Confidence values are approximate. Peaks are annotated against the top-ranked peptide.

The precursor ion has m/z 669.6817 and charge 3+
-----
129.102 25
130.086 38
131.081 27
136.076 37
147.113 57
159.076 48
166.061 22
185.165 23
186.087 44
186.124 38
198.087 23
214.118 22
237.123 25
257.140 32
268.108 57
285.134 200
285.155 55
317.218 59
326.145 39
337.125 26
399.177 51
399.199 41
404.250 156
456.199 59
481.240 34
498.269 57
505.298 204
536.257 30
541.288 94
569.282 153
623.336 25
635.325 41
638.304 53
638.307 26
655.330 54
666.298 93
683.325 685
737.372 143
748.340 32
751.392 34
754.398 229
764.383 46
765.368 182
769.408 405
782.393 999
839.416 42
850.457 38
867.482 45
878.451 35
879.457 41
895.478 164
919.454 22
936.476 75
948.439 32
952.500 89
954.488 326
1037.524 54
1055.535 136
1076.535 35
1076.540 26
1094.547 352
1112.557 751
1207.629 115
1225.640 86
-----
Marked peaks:
* 147.113 = y1
* 317.218 = y3
* 404.250 = y4
* 505.298 = y5
* 769.408 = y7
* 954.488 = y9
* 1055.535 = y10
* 1112.557 = y11
* 1225.640 = y12
* 285.134 = b2
* 399.177 = b3
* 456.199 = b4
* 569.282 = b5
* 683.325 = b6
* 782.393 = b7
* 895.478 = b8
* 952.500 = b9
* 129.102 = y1-H2O
* 130.086 = y1-NH3
* 751.392 = y7-H2O
* 879.457 = y8-H2O
* 936.476 = y9-H2O
* 1037.524 = y10-H2O
* 1094.547 = y11-H2O
* 1207.629 = y12-H2O
* 666.298 = b6-NH3
* 764.383 = b7-H2O
* 765.368 = b7-NH3
* 878.451 = b8-NH3
* 257.140 = a2
* 541.288 = a5
* 655.330 = a6
* 754.398 = a7
* 867.482 = a8
* 131.081 = internal GT-CO
* 159.076 = internal GT
* 186.087 = internal GQ
* 186.124 = internal NV-CO
* 214.118 = internal NV
* 285.155 = internal NGI
* 399.199 = internal NGIN
* 136.076 = immonium Y
Peptide: FHNGINVIGTGQTYTSGIK
How sure: 0.99
Molecular formula: C89H139N25O28 | Theoretical neutral mass: 2006.0221 Da | Cleavages seen: 14 of 18 | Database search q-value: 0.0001 | Species: Staphylococcus aureus | Neutral mass: 2006.023 Da | Stretches of unproven order: F1-H2, G11-Q12, T13-Y14, G17-I18

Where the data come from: Organism(s): Staphylococcus aureus. Sample details: extract: insoluble protein fraction, trypsin digest. Digestion: trypsin. Instrument: Q Exactive.